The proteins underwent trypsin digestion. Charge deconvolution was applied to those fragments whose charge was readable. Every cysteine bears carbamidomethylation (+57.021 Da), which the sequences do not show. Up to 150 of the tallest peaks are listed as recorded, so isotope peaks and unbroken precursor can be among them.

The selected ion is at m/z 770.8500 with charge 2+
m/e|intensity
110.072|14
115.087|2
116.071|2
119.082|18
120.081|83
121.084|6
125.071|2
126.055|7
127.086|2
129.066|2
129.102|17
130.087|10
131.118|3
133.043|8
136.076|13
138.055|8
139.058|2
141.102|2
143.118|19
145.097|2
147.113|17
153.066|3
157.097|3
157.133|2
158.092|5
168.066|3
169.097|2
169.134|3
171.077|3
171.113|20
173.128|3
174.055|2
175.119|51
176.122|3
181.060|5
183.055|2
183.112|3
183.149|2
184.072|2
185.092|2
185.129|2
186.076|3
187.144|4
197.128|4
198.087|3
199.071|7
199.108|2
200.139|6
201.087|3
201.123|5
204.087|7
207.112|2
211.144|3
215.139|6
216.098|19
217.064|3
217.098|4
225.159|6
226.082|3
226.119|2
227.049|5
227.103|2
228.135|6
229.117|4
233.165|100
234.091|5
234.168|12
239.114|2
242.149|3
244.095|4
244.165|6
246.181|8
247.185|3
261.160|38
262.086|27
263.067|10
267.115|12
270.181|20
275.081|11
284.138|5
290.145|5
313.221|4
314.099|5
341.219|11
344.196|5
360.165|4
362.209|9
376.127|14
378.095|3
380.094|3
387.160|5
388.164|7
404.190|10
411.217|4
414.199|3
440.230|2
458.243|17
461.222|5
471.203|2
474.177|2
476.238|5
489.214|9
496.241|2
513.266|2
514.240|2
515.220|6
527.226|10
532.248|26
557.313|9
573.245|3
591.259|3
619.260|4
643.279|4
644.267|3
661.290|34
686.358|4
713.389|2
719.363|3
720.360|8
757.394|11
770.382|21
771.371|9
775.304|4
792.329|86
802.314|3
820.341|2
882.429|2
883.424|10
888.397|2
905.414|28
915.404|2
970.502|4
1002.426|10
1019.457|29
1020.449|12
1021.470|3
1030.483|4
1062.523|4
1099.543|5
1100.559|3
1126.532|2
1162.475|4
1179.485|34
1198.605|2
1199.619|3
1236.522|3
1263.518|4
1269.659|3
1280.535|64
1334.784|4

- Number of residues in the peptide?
  The peptide is 12 residues long.

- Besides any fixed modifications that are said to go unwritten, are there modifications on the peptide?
  No, none.

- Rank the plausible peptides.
  1. FITCNIMEQNDR	firm

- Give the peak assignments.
  175.12 -> y1, 290.15 -> y2, 404.19 -> y3, 532.25 -> y4, 661.29 -> y5, 792.33 -> y6, 905.41 -> y7, 1019.46 -> y8, 1179.49 -> y9, 1280.54 -> y10, 261.16 -> b2, 362.21 -> b3, 158.09 -> y1-NH3, 387.16 -> y3-NH3, 514.24 -> y4-H2O, 515.22 -> y4-NH3, 643.28 -> y5-H2O, 644.27 -> y5-NH3, 775.30 -> y6-NH3, 1002.43 -> y8-NH3, 1263.52 -> y10-NH3, 344.20 -> b3-H2O, 619.26 -> b5-NH3, 233.17 -> a2, 187.14 -> internal IT-CO, 197.13 -> internal IT-H2O, 200.14 -> internal NI-CO, 215.14 -> internal IT, 228.14 -> internal NI, 234.09 -> internal TC-CO, 262.09 -> internal TC, 275.08 -> internal CN, 376.13 -> internal TCN, 388.16 -> internal CNI, 489.21 -> internal ITCN, 120.08 -> Imm-F, 133.04 -> Imm-C(cam), 121.08 -> Imm-F 13C, 176.12 -> y1 13C, 234.17 -> a2 13C

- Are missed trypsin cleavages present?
  Missed cleavages: none.

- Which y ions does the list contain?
  y1, y2, y3, y4, y5, y6, y7, y8, y9 and y10.

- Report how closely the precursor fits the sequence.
  Referenced to the computed m/z of 770.8478, the error is +2.9 ppm.